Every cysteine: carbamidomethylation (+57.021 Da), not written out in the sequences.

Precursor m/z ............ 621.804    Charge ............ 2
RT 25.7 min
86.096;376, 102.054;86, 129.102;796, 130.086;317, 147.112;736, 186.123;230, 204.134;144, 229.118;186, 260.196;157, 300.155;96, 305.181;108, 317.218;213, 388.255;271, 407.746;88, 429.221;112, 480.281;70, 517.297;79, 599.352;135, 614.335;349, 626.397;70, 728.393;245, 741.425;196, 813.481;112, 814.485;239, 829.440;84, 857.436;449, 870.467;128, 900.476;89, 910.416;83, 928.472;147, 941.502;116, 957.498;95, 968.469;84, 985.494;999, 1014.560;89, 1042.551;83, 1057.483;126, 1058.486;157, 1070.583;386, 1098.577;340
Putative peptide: GKFEDGEYGIK
Certainty: 99%
Modified residues: none; Elemental formula: C56H83N13O19; Bond coverage: 6 of 10; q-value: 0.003; Cleavage: one end was not made by the enzyme; Order not fixed by the main ion series: G1-K2, E4-E7
Peak annotations: 147.112: y1 +K, 260.196: y2 +I, 317.218: y3 +G, 480.281: y4 +Y, 910.416: y8, 1057.483: y9 +F, 186.123: b2 +GK, 129.102: y1-H2O, 130.086: y1-NH3, 86.096: imm L/I, 102.054: imm E, 1058.486: y9 13C

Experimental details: The sample analysed here came from Prevotella intermedia ATCC 25611 = DSM 20706. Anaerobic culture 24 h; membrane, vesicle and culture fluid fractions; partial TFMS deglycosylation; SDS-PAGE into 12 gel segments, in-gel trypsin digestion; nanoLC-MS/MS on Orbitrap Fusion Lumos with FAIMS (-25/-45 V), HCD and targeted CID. Experimental condition: strain: ATCC 25611; medium: brain-heart infusion and tryptic soy broth with hemin, vitamin K and cysteine; time: 24 h growth. Cleavage enzyme: trypsin. Analysis was carried out on Orbitrap Fusion Lumos.